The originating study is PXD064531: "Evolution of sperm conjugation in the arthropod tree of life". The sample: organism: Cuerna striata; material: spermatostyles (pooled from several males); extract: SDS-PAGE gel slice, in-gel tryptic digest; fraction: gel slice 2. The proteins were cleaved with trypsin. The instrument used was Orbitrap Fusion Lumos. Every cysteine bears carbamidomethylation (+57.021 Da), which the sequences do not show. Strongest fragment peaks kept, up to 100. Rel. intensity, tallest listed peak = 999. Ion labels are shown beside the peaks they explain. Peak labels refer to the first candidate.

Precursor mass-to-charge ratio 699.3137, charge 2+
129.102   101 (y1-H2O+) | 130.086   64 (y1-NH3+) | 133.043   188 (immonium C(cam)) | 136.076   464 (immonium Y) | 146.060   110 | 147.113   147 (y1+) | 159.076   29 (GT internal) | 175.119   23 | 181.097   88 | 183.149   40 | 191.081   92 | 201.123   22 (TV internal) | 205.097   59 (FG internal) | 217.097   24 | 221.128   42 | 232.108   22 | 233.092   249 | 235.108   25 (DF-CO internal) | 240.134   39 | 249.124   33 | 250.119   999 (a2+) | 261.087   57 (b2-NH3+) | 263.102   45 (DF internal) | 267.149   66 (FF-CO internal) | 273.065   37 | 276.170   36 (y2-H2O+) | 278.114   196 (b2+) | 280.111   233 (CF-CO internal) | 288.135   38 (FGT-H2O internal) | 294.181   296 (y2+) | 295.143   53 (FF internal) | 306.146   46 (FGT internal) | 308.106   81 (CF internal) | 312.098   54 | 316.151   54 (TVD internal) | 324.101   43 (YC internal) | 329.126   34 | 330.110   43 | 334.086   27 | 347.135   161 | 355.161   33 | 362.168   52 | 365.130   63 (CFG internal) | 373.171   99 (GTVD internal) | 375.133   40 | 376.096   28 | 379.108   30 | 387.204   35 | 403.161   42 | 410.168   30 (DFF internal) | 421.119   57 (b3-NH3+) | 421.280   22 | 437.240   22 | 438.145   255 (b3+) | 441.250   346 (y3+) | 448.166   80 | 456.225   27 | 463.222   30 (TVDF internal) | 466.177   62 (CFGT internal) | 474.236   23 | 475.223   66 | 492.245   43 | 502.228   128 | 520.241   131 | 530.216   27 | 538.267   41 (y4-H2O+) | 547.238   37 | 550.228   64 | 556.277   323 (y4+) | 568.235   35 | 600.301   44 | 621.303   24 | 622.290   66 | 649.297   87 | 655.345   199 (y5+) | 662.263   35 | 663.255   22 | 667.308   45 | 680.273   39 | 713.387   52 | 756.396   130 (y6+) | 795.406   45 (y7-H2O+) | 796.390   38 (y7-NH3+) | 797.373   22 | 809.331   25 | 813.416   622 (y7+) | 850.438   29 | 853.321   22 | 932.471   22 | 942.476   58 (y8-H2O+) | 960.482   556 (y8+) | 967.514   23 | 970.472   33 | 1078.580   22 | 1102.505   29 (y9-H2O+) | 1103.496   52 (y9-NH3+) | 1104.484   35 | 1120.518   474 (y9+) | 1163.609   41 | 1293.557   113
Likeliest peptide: NYCFGTVDFFK, probability 0.99
Formula: C66H88N14O18S; Monoisotopic mass: 1396.6122 Da; Precursor error: +0.5 ppm; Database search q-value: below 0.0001; Order not shown by the fragments: N1-Y2